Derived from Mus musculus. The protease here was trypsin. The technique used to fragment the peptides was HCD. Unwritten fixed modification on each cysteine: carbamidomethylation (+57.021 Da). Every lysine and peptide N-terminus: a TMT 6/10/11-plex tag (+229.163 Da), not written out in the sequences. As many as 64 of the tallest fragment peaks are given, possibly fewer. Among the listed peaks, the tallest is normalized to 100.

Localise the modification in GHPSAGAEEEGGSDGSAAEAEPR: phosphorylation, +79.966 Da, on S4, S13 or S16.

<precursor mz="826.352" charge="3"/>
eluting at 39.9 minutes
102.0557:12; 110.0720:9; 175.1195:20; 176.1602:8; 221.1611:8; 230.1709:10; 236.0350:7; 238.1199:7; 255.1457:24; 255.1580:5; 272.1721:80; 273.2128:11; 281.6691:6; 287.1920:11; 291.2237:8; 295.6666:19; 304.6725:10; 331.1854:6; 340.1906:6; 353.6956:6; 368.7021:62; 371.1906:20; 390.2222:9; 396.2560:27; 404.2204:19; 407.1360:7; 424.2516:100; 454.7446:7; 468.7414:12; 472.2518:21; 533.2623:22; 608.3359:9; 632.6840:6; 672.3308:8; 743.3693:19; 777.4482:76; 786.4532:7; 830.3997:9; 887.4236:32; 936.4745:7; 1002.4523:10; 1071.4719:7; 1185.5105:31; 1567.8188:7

Looking at y8 at 830.3997, y9 at 887.4236 and y10 at 1002.4523, the match is with S13, not with S16. Fits S13, not S4: b6²⁺ at 368.7021, b7²⁺ at 404.2204 and b9²⁺ at 533.2623. It is on S13, making the peptide GHPSAGAEEEGGS(+79.97)DGSAAEAEPR.

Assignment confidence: secure
Peak assignments: 102.0557 is immonium E, 110.0720 is immonium H, 175.1195 is y1, 230.1709 is cleaved tag, 255.1457 is y2-NH3, 272.1721 is y2, 287.1920 is b1, 295.6666 is b4-H2O²⁺, 304.6725 is b4²⁺, 331.1854 is b5-H2O²⁺, 340.1906 is b5²⁺, 368.7021 is b6²⁺, 396.2560 is a2, 404.2204 is b7²⁺, 424.2516 is b2, 468.7414 is b8²⁺, 472.2518 is y4, 533.2623 is b9²⁺, 608.3359 is b4, 672.3308 is y6, 743.3693 is y7, 830.3997 is y8, 887.4236 is y9, 936.4745 is b8, 1002.4523 is y10, 1071.4719 is y11-H3PO4, 1185.5105 is y13-H3PO4